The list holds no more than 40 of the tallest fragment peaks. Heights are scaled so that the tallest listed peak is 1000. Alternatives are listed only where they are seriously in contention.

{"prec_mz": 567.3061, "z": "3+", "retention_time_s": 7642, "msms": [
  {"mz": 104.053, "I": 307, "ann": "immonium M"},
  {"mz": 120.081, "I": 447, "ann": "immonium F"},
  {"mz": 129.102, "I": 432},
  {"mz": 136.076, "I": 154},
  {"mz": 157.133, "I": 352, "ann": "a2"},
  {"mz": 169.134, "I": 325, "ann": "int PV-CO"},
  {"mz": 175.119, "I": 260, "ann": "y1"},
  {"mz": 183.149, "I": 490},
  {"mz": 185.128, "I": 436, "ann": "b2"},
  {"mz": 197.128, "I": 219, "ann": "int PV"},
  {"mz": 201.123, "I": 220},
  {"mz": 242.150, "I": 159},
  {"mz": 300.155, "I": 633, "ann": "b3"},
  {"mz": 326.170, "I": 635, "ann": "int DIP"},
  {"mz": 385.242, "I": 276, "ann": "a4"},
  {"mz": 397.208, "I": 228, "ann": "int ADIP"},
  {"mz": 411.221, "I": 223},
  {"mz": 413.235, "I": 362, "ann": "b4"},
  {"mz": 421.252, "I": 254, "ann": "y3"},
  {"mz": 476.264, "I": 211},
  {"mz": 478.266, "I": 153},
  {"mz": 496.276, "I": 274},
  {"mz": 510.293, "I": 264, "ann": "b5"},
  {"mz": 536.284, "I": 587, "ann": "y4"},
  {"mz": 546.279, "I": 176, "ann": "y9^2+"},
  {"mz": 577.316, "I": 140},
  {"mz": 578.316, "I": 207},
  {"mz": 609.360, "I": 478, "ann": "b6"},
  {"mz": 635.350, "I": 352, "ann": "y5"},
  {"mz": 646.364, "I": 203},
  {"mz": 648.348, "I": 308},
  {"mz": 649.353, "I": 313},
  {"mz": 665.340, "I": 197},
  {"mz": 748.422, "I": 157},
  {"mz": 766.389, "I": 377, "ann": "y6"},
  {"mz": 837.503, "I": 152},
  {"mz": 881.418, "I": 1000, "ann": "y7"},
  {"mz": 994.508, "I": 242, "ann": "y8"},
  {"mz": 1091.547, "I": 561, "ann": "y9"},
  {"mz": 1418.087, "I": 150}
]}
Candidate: LADIPVPIDMVDVFR, 99%
Formula: C78H126N18O22S | Mass error: -2.9 ppm | Intensity explained: 68% | Backbone bonds with an ion: 12 of 14 | Order not shown by the fragments: L1-A2, V13-F14

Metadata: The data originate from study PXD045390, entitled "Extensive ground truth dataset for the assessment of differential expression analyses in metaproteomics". The digesting enzyme was trypsin. Measured on Orbitrap Exploris 480 (HCD).